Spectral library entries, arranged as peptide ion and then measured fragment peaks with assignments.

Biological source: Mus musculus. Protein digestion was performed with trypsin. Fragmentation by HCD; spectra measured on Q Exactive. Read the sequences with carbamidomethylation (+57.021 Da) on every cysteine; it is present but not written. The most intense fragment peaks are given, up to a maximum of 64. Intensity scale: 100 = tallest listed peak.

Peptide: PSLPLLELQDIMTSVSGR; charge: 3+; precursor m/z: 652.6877
BEGIN PEAKS
136.075|5
157.084|5
159.091|5
165.089|4
169.085|17
175.118|9 y1
195.099|5
199.178|7
201.122|6 SL internal
211.142|8 LP internal
217.137|4
242.149|6 LQ internal
244.092|10 QD internal
245.128|6
280.164|22 b3-H2O
319.171|10 y3
324.229|9 LPL internal
357.177|18 LQD internal
418.241|21 y4
453.271|19 PLLE internal
468.207|6
486.218|9 ELQD internal
490.302|7 b5-H2O
505.270|48 y5
508.314|22 b5
603.381|9 b6-H2O
606.319|82 y6
621.397|23 b6
692.374|8
732.419|6 b7-H2O
737.357|100 y7
750.436|27 b7
809.440|22
821.406|6
850.445|23 y8
922.457|6
965.468|39 y9
1076.519|6
1093.537|7 y10
1094.522|6
1106.599|37 b10
END PEAKS
Confidence in the match: very high

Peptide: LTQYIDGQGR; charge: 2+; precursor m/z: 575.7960
BEGIN PEAKS
84.044|24 Q-NH3 immonium
84.081|13
86.096|100 L/I immonium
101.071|47 Q immonium
102.055|5
110.071|10
119.081|7
120.080|4
125.107|4
129.065|6
129.102|16
130.085|5
136.075|60 Y immonium
142.122|9
147.112|11
152.106|4
157.133|12
158.091|6 y1-NH3
173.127|5
175.085|4
175.118|20 y1
185.126|7
187.143|23 a2
195.075|4
197.127|17 b2-H2O
212.101|4 TQ-H2O internal
215.137|13 b2
230.112|18 TQ internal
232.139|7 y2
233.127|4
240.097|9
246.122|5
247.105|7
249.158|29 YI-CO internal
261.154|4
264.133|8 QY-CO internal
265.118|4
272.122|5
274.116|5
277.153|5 YI internal
292.127|5 QY internal
325.185|17 b3-H2O
343.200|8 b3
393.174|5 TQY internal
417.218|64 y4
459.723|24 y8-H2O(2+)
506.255|5 b4
531.311|9
532.244|55 y5
617.299|6
645.326|56 y6
649.276|4
690.316|5
730.374|5
764.297|6
808.389|63 y7
837.441|8
839.413|5
858.411|4
875.405|18
918.426|4 y8-H2O
919.424|12 y8-NH3
936.446|22 y8
1037.454|5
END PEAKS
Confidence in the match: very high